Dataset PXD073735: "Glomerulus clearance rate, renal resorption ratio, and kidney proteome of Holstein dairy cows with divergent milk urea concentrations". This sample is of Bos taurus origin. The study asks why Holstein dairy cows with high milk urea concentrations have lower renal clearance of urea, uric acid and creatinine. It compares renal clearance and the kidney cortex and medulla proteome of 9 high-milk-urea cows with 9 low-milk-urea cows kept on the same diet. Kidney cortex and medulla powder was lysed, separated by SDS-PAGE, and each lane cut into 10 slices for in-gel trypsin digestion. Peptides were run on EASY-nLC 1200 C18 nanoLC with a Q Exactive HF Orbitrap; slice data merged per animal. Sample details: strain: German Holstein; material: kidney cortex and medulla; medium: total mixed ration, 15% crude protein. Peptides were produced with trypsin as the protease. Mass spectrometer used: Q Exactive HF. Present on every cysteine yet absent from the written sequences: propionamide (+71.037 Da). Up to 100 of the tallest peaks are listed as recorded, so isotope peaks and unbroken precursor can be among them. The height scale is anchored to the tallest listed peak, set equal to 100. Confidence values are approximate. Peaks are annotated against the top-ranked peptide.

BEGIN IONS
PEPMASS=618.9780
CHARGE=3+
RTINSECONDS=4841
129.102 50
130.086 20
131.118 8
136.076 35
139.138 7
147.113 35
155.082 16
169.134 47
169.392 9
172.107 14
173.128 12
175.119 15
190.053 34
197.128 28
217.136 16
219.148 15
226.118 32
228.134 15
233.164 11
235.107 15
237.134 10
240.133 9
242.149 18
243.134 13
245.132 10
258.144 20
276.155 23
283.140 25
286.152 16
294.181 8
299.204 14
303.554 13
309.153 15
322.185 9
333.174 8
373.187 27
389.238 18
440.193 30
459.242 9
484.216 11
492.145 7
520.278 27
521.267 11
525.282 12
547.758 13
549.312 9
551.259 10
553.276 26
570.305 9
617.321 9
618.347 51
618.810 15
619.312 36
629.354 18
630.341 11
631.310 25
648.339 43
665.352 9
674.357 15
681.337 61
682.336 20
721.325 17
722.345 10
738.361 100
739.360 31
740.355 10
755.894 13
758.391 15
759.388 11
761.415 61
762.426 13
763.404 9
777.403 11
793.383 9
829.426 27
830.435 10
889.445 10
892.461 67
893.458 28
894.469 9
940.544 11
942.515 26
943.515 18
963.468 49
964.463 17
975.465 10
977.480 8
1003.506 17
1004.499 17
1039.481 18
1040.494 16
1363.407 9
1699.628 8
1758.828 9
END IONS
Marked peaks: 147.113 y1 +K, 276.155 y2 +E, 389.238 y3 +L, 520.278 y4 +M, 648.339 y5 +Q, 761.415 y6 +L, 892.461 y7 +M, 190.053 b1 +(ac)-M(ox), 440.193 b3 +LH, 553.276 b4 +L, 681.337 b5 +Q, 738.361 b6 +G, 963.468 b8 +PQ, 547.758 b9++ +M, 129.102 y1-H2O, 130.086 y1-NH3, 258.144 y2-H2O, 631.310 y5-NH3, 674.357 b6-CH4SO, 721.325 b6-NH3, 525.282 a4, 155.082 int(GP), 217.136 int(ML-CO), 226.118 int(PQ), 242.149 int(LQ), 243.134 int(LE), 245.132 int(ML), 283.140 int(QGP), 373.187 int(QML), 682.336 b5 isotope, 739.360 b6 isotope, 893.458 y7 isotope, 894.469 y7 2nd isotope, 964.463 b8 isotope
Leading candidate: (ac)-M(ox)LHLQGPQMLQMLEK (prob. 99%)
Modified residues: acetylation on the N-terminus and oxidation on M1 | Error: -4.3 ppm | Explained intensity: 54% | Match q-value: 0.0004 | Residues whose order the peaks leave open: L2-H3, P7-Q8